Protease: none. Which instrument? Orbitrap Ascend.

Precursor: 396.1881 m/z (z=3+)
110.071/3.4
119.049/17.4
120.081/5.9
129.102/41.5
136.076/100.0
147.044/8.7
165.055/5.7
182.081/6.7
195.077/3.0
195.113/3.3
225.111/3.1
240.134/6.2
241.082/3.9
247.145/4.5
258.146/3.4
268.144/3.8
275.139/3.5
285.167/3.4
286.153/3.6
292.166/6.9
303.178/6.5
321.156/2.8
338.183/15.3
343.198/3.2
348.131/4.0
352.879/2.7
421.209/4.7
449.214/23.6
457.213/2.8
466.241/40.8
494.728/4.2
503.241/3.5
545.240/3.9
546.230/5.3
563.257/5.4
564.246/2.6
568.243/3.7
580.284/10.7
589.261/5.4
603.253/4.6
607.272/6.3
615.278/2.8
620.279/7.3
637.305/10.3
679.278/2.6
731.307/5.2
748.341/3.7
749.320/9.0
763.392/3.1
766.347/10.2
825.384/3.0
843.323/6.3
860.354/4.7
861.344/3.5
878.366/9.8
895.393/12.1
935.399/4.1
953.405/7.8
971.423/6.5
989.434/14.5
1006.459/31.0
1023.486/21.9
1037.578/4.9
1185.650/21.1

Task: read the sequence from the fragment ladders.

At charge 3+, a precursor m/z of 396.1881 gives a neutral mass of 1185.542 Da.

The y series is read from the C-terminus and starts from water plus a proton (19.018):
y1 182.081: +163.063 = Y
y2 338.183: +156.102 = R
y3 466.241: +128.058 = Q
y4 580.284: +114.043 = N
y5 637.305: +57.021 = G
y6 766.347: +129.042 = E
y7 895.393: +129.046 = E
y8 1023.486: +128.093 = K
Last y ion to MH+: 163.06 = Y

b-ion ladder, read starting at the N-terminus, from a single proton (1.007):
b2 292.166: +291.159 = tentatively K + Y, order unknown
b3 421.209: +129.043 = E
b? 607.272: +186.063 = tentatively W, or A + D, or E + G, order unknown

Match: YKEEGNQRY, calculated mass 1185.541 Da.

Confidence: 99%
Labelled peaks:
imm(Y)	136.076
y1	182.081
y3-NH3++	225.111
int(KE-H2O)	240.134
int(KE)	258.146
b2-NH3	275.139
int(QR)	285.167
b2	292.166
y2-NH3	321.156
y2	338.183
b3	421.209
y3-NH3	449.214
y3	466.241
b8-NH3++	494.728
b8++	503.241
y4-NH3	563.257
y4	580.284
b5-H2O	589.261
b5	607.272
y5-NH3	620.279
y5	637.305
y6-H2O	748.341
y6-NH3	749.320
y6	766.347
y7-NH3	878.366
y7	895.393
y8-NH3	1006.459
y8	1023.486